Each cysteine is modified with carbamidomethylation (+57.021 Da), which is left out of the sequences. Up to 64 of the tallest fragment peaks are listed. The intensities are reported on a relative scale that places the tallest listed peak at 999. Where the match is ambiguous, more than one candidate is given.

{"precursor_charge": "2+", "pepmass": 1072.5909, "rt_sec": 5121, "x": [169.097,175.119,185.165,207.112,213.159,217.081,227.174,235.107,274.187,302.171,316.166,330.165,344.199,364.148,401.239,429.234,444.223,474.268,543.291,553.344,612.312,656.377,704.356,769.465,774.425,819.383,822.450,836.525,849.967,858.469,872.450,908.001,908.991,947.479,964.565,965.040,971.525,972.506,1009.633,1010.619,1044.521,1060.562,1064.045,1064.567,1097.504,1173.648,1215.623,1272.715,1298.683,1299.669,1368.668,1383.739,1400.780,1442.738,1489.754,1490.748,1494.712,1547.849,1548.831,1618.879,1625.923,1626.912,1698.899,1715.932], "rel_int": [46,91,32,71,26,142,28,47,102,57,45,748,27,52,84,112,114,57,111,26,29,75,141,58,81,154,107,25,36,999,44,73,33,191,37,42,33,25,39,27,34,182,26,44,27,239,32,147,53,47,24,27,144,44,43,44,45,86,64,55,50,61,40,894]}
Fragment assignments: y1 +R at 175.119, y2 +V at 274.187, y4 +AE at 474.268, y6 +TE at 704.356, y7 +D at 819.383, y8 +K at 947.479, y9 +L at 1060.562, y10 +L at 1173.648, y11 +V at 1272.715, y12 +Q at 1400.780, y13 +F at 1547.849, y13²⁺ at 774.425, y14 +A at 1618.879, y15 +P at 1715.932, y15²⁺ at 858.469, y16²⁺ +V at 908.001, b2 +TD at 217.081, b3 +L at 330.165, b4 +V at 429.234, b8 at 872.450, b9 +V at 971.525, y12-NH3 at 1383.739, y15-NH3 at 1698.899, a3 at 302.171, a4 at 401.239, PA internal at 169.097, LV-CO internal at 185.165, LV internal at 213.159, LL internal at 227.174, PAF internal at 316.166, PAFQ internal at 444.223, PAFQV internal at 543.291, PAFQVL internal at 656.377
Best match: TDLVPAFQVLLKDTEAEVR [highly likely]
Mods: none
Chemical formula: C96H158N24O31
Calculated monoisotopic mass: 2143.1525 Da
Precursor mass error: +6.9 ppm
Explained intensity: 80%
From protein: Protein phosphatase PP2A regulatory subunit A (100117468, A0A7M7T7M8)
Location: 283-301
Taxon: Nasonia vitripennis
Residues whose order the peaks leave open: T1-D2, T14-E15, A16-E17

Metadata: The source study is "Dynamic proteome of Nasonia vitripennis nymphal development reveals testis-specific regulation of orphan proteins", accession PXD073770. The biological source of the sample is Nasonia vitripennis. Digestion of the proteins employed trypsin. What were the spectra measured on? Q Exactive HF.